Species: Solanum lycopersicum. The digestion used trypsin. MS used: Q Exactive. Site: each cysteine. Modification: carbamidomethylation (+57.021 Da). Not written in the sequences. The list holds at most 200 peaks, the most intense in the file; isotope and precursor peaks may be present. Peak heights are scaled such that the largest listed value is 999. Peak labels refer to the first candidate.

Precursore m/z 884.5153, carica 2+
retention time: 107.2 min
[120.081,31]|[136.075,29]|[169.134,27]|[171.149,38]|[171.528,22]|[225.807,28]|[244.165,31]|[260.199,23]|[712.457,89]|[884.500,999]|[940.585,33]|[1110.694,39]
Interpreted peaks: y2 = 244.17; y9 = 940.59; y11 = 1110.69; a2 = 171.15
Match: VVDGSSLAVAVVLNSIPK
Estimated confidence: 60%